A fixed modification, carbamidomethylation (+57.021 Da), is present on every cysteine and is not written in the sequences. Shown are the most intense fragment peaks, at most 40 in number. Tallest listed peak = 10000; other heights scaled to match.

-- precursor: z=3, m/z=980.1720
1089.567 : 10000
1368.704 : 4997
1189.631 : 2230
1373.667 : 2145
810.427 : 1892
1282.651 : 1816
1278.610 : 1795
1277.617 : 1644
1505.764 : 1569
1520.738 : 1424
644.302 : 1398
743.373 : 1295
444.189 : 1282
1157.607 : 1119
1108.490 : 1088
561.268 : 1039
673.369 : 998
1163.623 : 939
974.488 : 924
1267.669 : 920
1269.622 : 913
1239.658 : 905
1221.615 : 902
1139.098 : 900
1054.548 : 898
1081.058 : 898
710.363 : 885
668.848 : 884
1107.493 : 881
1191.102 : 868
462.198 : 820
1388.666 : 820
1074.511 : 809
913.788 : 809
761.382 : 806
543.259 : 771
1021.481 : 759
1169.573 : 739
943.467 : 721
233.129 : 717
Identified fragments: 444.189 b5-H2O; 462.198 b5; 543.259 b6-H2O; 561.268 b6; 644.302 b7-H2O; 673.369 int. PPDLLH; 743.373 b8-H2O; 761.382 b8; 974.488 precursor-NH3+++; 1081.058 y19-NH3++; 1089.567 y19++; 1139.098 y20++; 1157.607 y10; 1189.631 y21++; 1267.669 y23++; 1368.704 y12; 1505.764 y13
ID: SGPYGVTVPPDLLHHPNPGSITHLNYR
Posterior probability: 90%
Modifications: none
Molecular formula: C133H200N38O38
Calculated mass: 2937.4886 Da
Explained intensity: 56%
Bonds covered: 8 of 26
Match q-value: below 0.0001
Protein match: Mediator of RNA polymerase II transcription subunit 12 (MED12, Q93074)
Position in protein: 1809-1835
Protein's organism: Homo sapiens
Stretches of unproven order: S1-Y4, P9-H14, P16-N17, P18-R27

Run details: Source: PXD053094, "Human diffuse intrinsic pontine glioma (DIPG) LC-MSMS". Species of origin: Homo sapiens. Conditions of this sample: material: anti-Flag immunoprecipitate from whole-cell lysate; extract: Flag affinity pull-down, SDS-PAGE gel bands. Protein cleavage by trypsin. Tandem mass spectra were obtained on Q Exactive HF by means of HCD fragmentation.